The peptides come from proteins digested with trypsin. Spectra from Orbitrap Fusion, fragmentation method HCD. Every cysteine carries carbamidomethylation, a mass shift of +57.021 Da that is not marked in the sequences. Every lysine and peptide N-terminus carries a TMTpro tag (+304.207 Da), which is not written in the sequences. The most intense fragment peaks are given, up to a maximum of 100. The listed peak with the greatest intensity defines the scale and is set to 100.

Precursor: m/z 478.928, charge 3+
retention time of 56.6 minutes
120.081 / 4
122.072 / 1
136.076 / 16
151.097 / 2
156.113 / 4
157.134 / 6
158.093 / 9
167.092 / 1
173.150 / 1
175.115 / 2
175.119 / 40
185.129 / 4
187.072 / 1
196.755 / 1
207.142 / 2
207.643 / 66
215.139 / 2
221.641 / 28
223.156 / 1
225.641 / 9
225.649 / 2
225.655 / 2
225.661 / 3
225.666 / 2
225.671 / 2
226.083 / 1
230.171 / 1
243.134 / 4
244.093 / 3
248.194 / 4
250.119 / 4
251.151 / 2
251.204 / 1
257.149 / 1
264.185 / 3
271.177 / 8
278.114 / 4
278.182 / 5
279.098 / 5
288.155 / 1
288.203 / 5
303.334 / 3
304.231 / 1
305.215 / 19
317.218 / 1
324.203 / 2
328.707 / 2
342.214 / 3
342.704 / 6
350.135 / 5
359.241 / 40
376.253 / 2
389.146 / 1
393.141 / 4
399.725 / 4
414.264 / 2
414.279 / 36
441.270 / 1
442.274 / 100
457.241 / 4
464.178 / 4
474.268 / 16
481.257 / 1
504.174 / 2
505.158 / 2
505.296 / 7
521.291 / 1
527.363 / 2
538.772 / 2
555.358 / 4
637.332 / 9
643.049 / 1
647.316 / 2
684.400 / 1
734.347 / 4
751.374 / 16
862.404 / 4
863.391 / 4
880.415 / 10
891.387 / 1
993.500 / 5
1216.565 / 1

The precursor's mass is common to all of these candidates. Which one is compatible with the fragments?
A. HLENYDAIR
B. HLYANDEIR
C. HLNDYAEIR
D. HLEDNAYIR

The answer is A.

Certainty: 99%
Fragment ions:
m/z 136.076: imm. Y
m/z 157.134: internal-AI-CO
m/z 158.093: y1-NH3
m/z 175.119: y1
m/z 185.129: internal-AI
m/z 187.072: internal-DA
m/z 215.139: internal-LE-CO
m/z 221.641: b1++
m/z 226.083: internal-EN-H2O
m/z 243.134: internal-LE
m/z 244.093: internal-EN
m/z 250.119: internal-NY-CO
m/z 271.177: y2-NH3
m/z 278.114: internal-NY
m/z 278.182: b2++
m/z 279.098: internal-YD
m/z 288.203: y2
m/z 305.215: tag ion
m/z 342.214: y3-NH3
m/z 342.704: b3++
m/z 350.135: internal-YDA
m/z 359.241: y3
m/z 393.141: internal-NYD
m/z 399.725: b4++
m/z 414.279: a1
m/z 442.274: b1
m/z 457.241: y4-NH3
m/z 464.178: internal-NYDA
m/z 474.268: y4
m/z 481.257: b5++
m/z 527.363: a2
m/z 538.772: b6++
m/z 555.358: b2
m/z 637.332: y5
m/z 684.400: b3
m/z 734.347: y6-NH3
m/z 751.374: y6
m/z 862.404: y7-H2O
m/z 863.391: y7-NH3
m/z 880.415: y7
m/z 993.500: y8